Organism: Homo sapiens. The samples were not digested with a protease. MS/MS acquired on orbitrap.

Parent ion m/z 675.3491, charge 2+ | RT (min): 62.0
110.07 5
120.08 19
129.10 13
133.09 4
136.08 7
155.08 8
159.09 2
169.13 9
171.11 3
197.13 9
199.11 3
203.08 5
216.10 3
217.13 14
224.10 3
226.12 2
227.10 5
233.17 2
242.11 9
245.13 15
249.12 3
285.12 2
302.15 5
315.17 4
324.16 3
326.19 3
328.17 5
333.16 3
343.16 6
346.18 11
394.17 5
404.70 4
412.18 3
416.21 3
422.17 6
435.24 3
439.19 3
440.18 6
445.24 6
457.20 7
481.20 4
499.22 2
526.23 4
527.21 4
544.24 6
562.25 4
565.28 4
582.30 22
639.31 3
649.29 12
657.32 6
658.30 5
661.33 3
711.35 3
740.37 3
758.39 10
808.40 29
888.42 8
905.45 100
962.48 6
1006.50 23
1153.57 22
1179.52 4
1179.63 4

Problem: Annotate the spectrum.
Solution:
y4: 582.30
y5: 711.35
y6: 808.40
y6 2+: 404.70
y7: 905.45
y8: 1006.50
y9: 1153.57
b2: 197.13
b4: 445.24
y4-NH3: 565.28
y7-NH3: 888.42
b3-H2O: 326.19
a2: 169.13
internal-TP-CO: 171.11
internal-TP: 199.11
internal-PF-CO: 217.13
internal-PE: 227.10
internal-PF: 245.13
internal-FT: 249.12
internal-PPE: 324.16
internal-PFT-H2O: 328.17
internal-PFT: 346.18
internal-PPEPYR: 740.37
Imm-F: 120.08
Imm-Y: 136.08

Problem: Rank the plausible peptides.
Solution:
- VPFTPPEPYRF - near certain

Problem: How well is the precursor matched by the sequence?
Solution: The calculated value is m/z 675.3481, and the resulting error is +1.5 ppm.

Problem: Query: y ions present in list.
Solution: y4, y5, y6, y7, y8 and y9.